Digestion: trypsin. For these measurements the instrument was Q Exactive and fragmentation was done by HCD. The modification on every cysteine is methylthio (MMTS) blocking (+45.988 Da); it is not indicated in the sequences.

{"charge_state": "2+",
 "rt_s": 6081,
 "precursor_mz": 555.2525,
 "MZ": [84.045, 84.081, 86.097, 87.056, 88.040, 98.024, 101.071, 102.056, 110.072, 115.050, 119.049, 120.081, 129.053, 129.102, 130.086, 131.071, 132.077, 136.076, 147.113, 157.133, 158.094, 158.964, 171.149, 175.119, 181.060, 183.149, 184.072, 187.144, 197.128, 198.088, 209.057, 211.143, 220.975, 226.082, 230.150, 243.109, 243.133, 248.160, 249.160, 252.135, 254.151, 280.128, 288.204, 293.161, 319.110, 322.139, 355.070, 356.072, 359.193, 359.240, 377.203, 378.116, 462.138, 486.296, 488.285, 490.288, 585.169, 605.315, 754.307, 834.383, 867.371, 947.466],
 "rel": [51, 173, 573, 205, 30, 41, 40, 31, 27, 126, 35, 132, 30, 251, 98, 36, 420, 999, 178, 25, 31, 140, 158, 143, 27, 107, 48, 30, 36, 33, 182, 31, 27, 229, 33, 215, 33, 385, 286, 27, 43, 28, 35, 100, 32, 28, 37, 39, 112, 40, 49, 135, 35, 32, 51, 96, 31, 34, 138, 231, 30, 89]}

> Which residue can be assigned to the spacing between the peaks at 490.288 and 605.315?
The spacing of 115.027 matches aspartate (D), whose residue mass is 115.027.

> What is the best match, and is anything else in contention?
NQLCDLETK [99%]

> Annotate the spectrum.
84.045 = Imm-E-H2O, 84.081 = Imm-K-NH3, 86.097 = Imm-L/I, 87.056 = a1, 88.040 = Imm-D, 101.071 = Imm-Q, 102.056 = Imm-E, 129.102 = y1-H2O, 130.086 = y1-NH3, 147.113 = y1, 226.082 = b2-NH3, 230.150 = y2-H2O, 243.109 = b2, 248.160 = y2, 359.193 = y3-H2O, 377.203 = y3, 378.116 = internal-LCD, 490.288 = y4, 605.315 = y5, 754.307 = y6

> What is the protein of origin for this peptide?
DNA (cytosine-5)-methyltransferase 1 (DNMT1, P26358), residues 59 to 67.

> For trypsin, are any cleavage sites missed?
No site was missed.